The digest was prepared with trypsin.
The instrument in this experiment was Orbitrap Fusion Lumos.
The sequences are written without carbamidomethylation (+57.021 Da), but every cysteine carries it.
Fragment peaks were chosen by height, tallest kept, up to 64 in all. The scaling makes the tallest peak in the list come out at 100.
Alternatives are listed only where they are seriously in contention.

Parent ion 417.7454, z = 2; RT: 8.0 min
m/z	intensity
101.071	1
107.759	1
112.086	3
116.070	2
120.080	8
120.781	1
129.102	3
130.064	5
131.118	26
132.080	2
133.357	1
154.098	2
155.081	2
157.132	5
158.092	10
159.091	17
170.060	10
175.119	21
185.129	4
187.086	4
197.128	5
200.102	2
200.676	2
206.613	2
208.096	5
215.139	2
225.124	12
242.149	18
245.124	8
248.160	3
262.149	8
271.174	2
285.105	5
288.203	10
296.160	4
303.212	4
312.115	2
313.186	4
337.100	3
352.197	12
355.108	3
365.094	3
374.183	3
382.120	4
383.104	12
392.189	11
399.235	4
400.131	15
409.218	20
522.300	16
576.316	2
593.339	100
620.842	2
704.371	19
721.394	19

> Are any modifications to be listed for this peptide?
No.

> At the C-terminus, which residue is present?
Arginine (R).

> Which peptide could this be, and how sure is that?
LQAIFSR, probability 90%; alternatively IQALFSR, probability 10%

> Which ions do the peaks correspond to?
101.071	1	immonium Q
107.759	1	unknown
112.086	3	immonium R-NH3
116.070	2	unknown
120.080	8	immonium F
120.781	1	unknown
129.102	3	unknown
130.064	5	unknown
131.118	26	unknown
132.080	2	unknown
133.357	1	unknown
154.098	2	unknown
155.081	2	unknown
157.132	5	internal AI-CO
158.092	10	y1-NH3
159.091	17	unknown
170.060	10	unknown
175.119	21	y1
185.129	4	internal AI
187.086	4	unknown
197.128	5	unknown
200.102	2	internal QA
200.676	2	unknown
206.613	2	unknown
208.096	5	unknown
215.139	2	unknown
225.124	12	b2-NH3
242.149	18	b2
245.124	8	y2-NH3
248.160	3	unknown
262.149	8	y2
271.174	2	unknown
285.105	5	unknown
288.203	10	unknown
296.160	4	b3-NH3
303.212	4	unknown
312.115	2	unknown
313.186	4	b3
337.100	3	unknown
352.197	12	y6-H2O++
355.108	3	unknown
365.094	3	unknown
374.183	3	unknown
382.120	4	unknown
383.104	12	unknown
392.189	11	y3-NH3
399.235	4	unknown
400.131	15	unknown
409.218	20	y3
522.300	16	y4
576.316	2	y5-NH3
593.339	100	y5
620.842	2	unknown
704.371	19	y6-NH3
721.394	19	y6

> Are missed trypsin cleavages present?
No, none.